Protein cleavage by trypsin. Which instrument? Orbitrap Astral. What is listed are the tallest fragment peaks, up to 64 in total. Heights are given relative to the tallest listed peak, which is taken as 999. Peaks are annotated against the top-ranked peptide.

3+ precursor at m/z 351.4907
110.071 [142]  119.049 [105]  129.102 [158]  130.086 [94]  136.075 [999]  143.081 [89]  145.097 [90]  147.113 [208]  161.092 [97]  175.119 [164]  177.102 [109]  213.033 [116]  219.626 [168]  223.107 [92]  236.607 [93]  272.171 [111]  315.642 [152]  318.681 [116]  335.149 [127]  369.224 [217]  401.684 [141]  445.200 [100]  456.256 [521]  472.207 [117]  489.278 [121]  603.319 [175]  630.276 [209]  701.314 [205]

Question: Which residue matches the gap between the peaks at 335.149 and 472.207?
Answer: The step is 137.058; histidine (H) has residue mass 137.059 and matches it.

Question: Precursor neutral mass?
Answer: A neutral mass of 1051.450 Da follows from (m/z − 1.00728) × 3.

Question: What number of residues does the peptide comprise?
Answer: The peptide has 9 residues.

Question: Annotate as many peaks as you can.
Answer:
y1 175.119
y2 335.149
y3 472.207
y3 2+ 236.607
y5 630.276
y5 2+ 315.642
y6 701.314
y7 2+ 401.684
y8 2+ 445.200
a2 223.107
imm. H 110.071
imm. Y 136.075

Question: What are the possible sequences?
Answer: YSTAGTHC(cam)R
Chance of being right: 0.99

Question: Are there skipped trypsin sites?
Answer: Zero.

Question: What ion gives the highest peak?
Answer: Ion imm. Y is the peak at m/z 136.075: the immonium ion of tyrosine.

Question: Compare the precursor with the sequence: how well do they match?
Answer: Taking 351.4908 as the calculated m/z, the error equals -0.2 ppm.

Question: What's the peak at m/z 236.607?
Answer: Peak at m/z 236.607, assigned y3 2+: the last 3 residues (HCR), charge 2+.